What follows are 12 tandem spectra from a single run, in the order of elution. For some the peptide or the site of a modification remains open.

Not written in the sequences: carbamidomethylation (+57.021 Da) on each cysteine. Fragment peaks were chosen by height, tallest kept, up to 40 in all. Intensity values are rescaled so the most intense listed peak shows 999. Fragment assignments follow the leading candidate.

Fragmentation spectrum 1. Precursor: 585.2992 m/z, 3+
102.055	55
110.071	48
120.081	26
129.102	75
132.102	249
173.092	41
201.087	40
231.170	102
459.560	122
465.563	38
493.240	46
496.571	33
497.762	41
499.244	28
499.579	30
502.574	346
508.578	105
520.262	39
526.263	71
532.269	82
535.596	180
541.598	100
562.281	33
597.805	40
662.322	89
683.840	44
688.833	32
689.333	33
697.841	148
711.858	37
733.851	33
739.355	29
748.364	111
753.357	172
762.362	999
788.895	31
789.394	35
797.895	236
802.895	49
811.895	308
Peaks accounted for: 132.102: y1 | 231.170: y2 | 201.087: b2 | 597.805: b10++ | 662.322: b11++ | 697.841: b12++ | 762.362: b13++ | 811.895: b14++ | 520.262: b9-H2O++ | 688.833: b12-H2O++ | 689.333: b12-NH3++ | 753.357: b13-H2O++ | 802.895: b14-H2O++ | 102.055: a1 | 173.092: a2 | 110.071: immonium H
Possible peptides:
1. EAAEERRKSHEAEVL (prob. 0.90)

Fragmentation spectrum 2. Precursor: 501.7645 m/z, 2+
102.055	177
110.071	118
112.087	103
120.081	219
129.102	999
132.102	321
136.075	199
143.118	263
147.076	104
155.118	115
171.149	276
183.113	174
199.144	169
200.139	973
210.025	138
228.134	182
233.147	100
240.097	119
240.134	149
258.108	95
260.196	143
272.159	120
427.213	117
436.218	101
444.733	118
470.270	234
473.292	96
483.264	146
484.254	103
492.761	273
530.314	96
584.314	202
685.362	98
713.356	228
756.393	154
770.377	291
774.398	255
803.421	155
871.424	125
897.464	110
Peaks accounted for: 132.102: y1 | 233.147: y2 | 470.270: b4 | 584.314: b5 | 713.356: b6 | 770.377: b7 | 871.424: b8 | 436.218: b8++ | 272.159: y3-H2O | 427.213: b8-H2O++ | 685.362: a6 | 492.761: precursor-H2O++ | 102.055: immonium E | 112.087: immonium R-NH3
Possible peptides:
1. RVVDNEGTL (prob. 0.90)

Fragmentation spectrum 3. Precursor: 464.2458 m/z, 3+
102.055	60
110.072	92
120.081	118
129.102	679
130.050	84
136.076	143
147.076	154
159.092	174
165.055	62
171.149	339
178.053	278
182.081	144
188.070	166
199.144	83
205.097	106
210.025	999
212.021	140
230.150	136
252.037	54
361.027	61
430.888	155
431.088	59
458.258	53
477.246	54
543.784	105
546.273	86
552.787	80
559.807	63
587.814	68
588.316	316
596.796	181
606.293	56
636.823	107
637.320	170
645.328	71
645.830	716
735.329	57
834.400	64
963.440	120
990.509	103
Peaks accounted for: 205.097: y1 | 477.246: y4 | 606.293: y5 | 735.329: y6 | 834.400: y7 | 963.440: y8 | 546.273: y9++ | 596.796: y10++ | 199.144: b2 | 637.320: y11-H2O++ | 171.149: a2 | 458.258: int. VTKE | 102.055: immonium E | 159.092: immonium W
Possible peptides:
1. VVTKEVEEKGSW (prob. 0.99)

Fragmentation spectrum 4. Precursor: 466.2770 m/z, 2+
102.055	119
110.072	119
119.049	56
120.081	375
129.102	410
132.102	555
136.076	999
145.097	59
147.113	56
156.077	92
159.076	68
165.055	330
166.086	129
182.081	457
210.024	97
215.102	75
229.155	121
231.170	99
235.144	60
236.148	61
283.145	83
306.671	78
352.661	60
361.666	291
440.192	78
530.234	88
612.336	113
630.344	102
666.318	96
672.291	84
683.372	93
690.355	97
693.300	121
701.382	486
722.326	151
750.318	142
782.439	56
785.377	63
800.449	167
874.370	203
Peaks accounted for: 132.102: y1 | 231.170: y2 | 630.344: b6 | 701.382: b7 | 800.449: b8 | 612.336: b6-H2O | 306.671: b6-H2O++ | 683.372: b7-H2O | 782.439: b8-H2O | 102.055: immonium E
Possible peptides:
1. KTAVETAVL (prob. 0.75)
2. KTGLETAVL (prob. 0.10)

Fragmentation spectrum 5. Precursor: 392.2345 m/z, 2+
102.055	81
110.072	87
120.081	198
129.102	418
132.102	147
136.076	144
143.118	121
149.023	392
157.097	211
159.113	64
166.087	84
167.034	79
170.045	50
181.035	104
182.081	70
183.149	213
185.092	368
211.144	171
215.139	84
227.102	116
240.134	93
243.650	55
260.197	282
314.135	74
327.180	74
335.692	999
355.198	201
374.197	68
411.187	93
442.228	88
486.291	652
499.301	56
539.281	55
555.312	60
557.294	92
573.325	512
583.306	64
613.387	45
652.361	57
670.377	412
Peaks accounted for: 132.102: y1 | 260.197: y2 | 486.291: y4 | 243.650: y4++ | 573.325: y5 | 670.377: y6 | 335.692: y6++ | 211.144: b2 | 652.361: b6 | 555.312: y5-H2O | 327.180: y6-NH3++ | 183.149: a2 | 157.097: int. PS-CO | 185.092: int. PS | 227.102: int. PE | 314.135: int. SPE | 355.198: int. PEK | 411.187: int. PSPE | 442.228: int. SPEK | 539.281: int. PSPEK | 102.055: immonium E
Possible peptides:
1. LPSPEKL (prob. 0.90)

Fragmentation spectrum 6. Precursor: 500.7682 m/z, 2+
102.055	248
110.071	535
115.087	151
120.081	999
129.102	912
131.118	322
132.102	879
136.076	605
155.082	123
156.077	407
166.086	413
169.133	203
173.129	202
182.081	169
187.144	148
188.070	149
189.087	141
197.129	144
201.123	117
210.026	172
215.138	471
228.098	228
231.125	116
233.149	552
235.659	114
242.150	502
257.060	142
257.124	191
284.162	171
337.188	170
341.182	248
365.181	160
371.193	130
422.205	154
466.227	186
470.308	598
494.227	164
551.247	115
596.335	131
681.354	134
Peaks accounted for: 132.102: y1 | 233.149: y2 | 242.150: b2 | 371.193: b3 | 681.354: b7 | 215.138: y2-H2O | 341.182: int. PVGS | 102.055: immonium E
Possible peptides:
1. LQEGPVGSTL (prob. 0.95)

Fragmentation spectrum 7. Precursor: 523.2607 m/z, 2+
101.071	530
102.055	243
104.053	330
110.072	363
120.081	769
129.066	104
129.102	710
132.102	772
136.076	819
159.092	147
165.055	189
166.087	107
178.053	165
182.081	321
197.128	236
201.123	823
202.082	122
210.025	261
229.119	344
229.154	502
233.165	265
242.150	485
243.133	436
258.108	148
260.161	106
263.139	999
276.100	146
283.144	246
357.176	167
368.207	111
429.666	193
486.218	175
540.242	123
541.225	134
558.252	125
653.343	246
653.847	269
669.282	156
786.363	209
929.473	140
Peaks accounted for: 132.102: y1 | 260.161: y2 | 229.119: b2 | 357.176: b3 | 486.218: b4 | 786.363: b7 | 242.150: y2-H2O | 243.133: y2-NH3 | 669.282: b6-H2O | 201.123: a2 | 101.071: immonium Q | 102.055: immonium E
Possible peptides:
1. DLQESNVQL (prob. 0.95)

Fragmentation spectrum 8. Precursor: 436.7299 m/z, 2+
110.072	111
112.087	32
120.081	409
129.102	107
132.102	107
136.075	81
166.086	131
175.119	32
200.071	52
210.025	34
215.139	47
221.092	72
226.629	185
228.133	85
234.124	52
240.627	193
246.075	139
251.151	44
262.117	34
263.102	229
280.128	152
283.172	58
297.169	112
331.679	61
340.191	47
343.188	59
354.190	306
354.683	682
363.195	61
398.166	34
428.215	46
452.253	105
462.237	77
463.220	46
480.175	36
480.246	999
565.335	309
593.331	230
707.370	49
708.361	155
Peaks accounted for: none
Possible peptides: not identified

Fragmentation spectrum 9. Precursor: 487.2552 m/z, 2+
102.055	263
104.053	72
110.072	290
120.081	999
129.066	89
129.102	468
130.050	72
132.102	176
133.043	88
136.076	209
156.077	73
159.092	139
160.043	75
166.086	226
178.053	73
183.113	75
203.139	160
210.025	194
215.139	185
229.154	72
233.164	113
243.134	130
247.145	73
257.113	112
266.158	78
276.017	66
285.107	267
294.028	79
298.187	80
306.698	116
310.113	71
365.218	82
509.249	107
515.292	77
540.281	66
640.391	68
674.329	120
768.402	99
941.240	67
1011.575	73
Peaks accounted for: none
Possible peptides: not identified

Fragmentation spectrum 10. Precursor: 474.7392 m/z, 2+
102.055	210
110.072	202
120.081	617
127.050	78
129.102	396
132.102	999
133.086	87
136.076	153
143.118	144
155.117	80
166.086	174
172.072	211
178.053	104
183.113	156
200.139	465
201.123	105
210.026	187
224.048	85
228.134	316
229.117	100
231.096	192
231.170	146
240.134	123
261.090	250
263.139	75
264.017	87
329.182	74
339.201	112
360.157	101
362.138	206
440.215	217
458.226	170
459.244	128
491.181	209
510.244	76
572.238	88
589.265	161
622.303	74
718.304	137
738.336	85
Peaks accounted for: 132.102: y1 | 231.170: y2 | 228.134: b2 | 329.182: b3 | 458.226: b4 | 589.265: b5 | 718.304: b6 | 440.215: b4-H2O | 572.238: b5-NH3 | 200.139: a2 | 360.157: int. MEV | 362.138: int. TEM | 491.181: int. TEME | 102.055: immonium E
Possible peptides:
1. NITEMEVL (prob. 0.95)

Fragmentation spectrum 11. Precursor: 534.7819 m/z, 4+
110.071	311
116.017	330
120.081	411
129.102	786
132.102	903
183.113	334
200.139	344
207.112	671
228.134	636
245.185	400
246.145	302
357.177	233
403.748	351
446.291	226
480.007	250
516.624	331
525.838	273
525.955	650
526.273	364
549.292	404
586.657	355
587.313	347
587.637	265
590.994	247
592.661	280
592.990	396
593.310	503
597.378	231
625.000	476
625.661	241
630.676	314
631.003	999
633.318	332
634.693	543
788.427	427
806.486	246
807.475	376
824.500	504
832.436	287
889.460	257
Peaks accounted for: none
Possible peptides: no reliable match

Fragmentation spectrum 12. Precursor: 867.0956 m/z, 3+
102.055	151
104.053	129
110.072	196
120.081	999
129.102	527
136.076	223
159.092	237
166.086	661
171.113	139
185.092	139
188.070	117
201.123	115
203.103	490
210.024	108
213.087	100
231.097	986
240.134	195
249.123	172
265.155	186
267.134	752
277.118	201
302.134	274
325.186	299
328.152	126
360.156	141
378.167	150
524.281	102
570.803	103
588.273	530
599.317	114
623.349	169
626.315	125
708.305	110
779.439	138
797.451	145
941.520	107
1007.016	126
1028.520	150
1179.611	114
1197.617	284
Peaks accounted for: none
Possible peptides: no confident match

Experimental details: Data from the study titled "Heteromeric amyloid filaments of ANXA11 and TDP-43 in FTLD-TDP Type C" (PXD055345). Organism: Homo sapiens. Experimental condition: material: prefrontal cortex, sarkosyl-insoluble filament extract; clinical group: FTLD-TDP type C; extract: sarkosyl-insoluble, chymotrypsin digest; fraction: 1. The proteins were cleaved with chymotrypsin. Tandem mass spectra were obtained on Q Exactive Plus by means of HCD fragmentation.